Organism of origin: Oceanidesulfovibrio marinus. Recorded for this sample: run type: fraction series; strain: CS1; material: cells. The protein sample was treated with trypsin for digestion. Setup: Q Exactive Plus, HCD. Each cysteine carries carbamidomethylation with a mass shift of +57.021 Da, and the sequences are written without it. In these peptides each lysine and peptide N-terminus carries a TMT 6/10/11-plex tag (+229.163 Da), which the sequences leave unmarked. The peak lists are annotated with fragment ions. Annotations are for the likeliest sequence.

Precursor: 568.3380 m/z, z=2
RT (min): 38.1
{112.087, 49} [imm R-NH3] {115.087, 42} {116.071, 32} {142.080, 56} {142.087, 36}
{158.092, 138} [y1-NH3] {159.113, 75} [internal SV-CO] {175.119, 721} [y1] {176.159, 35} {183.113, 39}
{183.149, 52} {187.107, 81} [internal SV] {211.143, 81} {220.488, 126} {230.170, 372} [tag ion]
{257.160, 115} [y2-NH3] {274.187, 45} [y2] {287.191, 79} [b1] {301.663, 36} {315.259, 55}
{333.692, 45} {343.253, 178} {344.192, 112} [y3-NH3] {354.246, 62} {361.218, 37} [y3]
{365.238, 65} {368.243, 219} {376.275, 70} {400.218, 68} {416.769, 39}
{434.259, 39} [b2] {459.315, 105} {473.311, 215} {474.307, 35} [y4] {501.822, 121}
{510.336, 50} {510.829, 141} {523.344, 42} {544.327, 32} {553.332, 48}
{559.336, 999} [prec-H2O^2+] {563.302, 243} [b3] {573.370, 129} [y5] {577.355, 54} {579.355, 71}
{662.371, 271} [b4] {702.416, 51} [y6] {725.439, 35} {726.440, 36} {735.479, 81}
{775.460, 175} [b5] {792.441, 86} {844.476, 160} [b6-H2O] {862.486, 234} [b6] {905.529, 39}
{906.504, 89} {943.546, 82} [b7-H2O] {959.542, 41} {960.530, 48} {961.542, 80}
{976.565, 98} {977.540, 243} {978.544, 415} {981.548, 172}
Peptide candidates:
#1 GFEVLSVR [high, 99%]
Modified residues: only the fixed ones | Calculated monoisotopic mass: 1134.6600 Da | Mass error: +1.3 ppm | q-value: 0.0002 | Source protein: DUF2207 domain-containing protein (DQK91_17735, A0A6P1ZFX4) | Protein's organism: Oceanidesulfovibrio marinus